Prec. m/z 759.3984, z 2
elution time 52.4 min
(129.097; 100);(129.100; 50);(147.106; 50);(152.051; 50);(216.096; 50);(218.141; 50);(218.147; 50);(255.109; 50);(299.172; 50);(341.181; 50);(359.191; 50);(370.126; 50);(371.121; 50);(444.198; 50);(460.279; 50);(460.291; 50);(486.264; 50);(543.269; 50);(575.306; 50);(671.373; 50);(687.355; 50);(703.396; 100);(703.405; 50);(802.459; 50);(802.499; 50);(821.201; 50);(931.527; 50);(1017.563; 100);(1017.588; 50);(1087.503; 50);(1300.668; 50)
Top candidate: TNGDLSQVKDEIAK
ID confidence: 0.99
Alternative assignments: -
Elemental formula: C63H108N18O25; Monoisotopic mass: 1516.7733 Da; Matched intensity: 32%; Cleavages seen: 7 of 13; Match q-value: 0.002; Protein match: 60S acidic ribosomal protein P0 (CHLRE_12g520500v5, A8J5Z0); Observed mass: 1516.782 Da; Termini: one end was not made by the enzyme; Order not shown by the fragments: T1-N2, G3-L5, S6-Q7, E11-I12, A13-K14
Peaks accounted for:
216.096,b2
218.147,y2
255.109,b3-H2O
371.121,b4-NH3
460.279,y4
575.306,y5
703.396,y6
802.459,y7
1017.563,y9

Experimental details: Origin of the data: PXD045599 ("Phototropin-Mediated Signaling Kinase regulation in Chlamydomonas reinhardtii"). Taxon: Chlamydomonas reinhardtii. Phosphoproteomics of Chlamydomonas reinhardtii wild type and phototropin mutant cells to find kinases in the phototropin signaling pathway. Cells were dark acclimated and then exposed to blue light. Cleavage enzyme: trypsin. Mass spectrometer: TripleTOF 5600.